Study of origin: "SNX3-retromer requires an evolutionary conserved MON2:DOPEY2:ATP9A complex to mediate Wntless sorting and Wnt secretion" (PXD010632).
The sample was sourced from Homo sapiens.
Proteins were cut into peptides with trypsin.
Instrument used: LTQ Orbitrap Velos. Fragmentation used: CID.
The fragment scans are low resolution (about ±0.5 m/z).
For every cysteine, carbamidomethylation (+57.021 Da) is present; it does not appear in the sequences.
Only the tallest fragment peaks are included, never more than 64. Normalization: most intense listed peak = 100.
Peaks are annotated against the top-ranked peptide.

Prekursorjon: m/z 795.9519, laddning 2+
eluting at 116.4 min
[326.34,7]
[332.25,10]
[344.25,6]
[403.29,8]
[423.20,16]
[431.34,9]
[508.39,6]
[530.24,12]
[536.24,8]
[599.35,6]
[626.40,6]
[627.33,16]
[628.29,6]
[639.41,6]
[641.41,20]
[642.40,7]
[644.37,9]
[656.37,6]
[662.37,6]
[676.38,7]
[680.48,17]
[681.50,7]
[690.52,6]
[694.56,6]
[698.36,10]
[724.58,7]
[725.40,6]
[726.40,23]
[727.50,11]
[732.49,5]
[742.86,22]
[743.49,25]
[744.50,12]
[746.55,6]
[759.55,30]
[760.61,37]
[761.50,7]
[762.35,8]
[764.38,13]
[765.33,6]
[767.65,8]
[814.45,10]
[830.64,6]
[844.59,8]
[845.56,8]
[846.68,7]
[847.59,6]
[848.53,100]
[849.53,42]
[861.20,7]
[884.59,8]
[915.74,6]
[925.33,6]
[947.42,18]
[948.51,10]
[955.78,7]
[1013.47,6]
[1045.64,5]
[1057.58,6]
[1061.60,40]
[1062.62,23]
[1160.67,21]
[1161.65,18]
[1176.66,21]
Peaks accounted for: 680.48 is y6 | 848.53 is y8 | 947.42 is y9 | 1061.60 is y10 | 1160.67 is y11 | 332.25 is b3 | 431.34 is b4 | 530.24 is b5 | 644.37 is b6 | 743.49 is b7 | 814.45 is b8 | 662.37 is y6-18 | 626.40 is b6-18 | 627.33 is b6-17 | 726.40 is b7-17 | 403.29 is a4 | 628.29 is b6-17 isotope | 681.50 is y6 isotope | 727.50 is b7-17 isotope | 744.50 is b7 isotope | 849.53 is y8 isotope | 948.51 is y9 isotope | 1062.62 is y10 isotope | 1161.65 is y11 isotope
Proposed peptides: {"SPFVVNVAPPLDLSK[Label:13C(6)15N(2)]": 0.99}
Molecular formula: C68[13C]6H119N15[15N]2O21 | Calculated monoisotopic mass: 1589.8908 Da | Source protein: Filamin-C (FLNC, Q14315) | Precursor neutral mass: 1589.889 Da | Order not fixed by the main ion series: S1-F3, P10-K15